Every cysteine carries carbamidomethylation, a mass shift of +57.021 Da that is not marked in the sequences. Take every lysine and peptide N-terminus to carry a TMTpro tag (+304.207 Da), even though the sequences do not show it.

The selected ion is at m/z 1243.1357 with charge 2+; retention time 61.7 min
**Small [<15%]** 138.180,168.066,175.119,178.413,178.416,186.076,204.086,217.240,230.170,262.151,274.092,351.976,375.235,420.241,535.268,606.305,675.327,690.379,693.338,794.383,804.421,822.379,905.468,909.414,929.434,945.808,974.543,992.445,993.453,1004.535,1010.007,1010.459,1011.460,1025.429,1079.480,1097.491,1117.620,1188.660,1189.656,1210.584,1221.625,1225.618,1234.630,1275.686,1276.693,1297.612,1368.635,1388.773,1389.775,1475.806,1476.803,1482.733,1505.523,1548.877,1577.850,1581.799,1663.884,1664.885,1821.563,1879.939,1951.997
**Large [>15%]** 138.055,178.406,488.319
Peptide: DDASESTSLSALVTNSDLSLR - near certain, 99%
PTMs: only the fixed ones | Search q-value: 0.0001 | Protein: FGFR1 oncogene partner 2 (FGFR1OP2, Q9NVK5) | Residues: 231-251 | Taxon: Homo sapiens | Precursor neutral mass: 2484.257 Da | Order not shown by the fragments: S16-D17, S19-L20
What each peak is: 175.119 (y1); 375.235 (y3); 420.241 (b1); 488.319 (y4); 535.268 (b2); 606.305 (b3); 675.327 (b4-18); 690.379 (y6); 693.338 (b4); 794.383 (a5); 804.421 (y7); 822.379 (b5); 905.468 (y8); 909.414 (b6); 992.445 (b7-18); 993.453 (b7-18 isotope); 1004.535 (y9); 1010.459 (b7); 1011.460 (b7 isotope); 1079.480 (b8-18); 1097.491 (b8); 1117.620 (y10); 1188.660 (y11); 1210.584 (b9); 1234.630 (p-17(2+)); 1275.686 (y12); 1297.612 (b10); 1368.635 (b11); 1388.773 (y13); 1389.775 (y13 isotope); 1475.806 (y14); 1476.803 (y14 isotope); 1663.884 (y16)

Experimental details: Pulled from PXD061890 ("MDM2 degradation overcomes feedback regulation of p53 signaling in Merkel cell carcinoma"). The biological material was derived from Homo sapiens. The peptides result from digestion with trypsin. Spectra were recorded on Orbitrap Fusion Lumos using HCD fragmentation.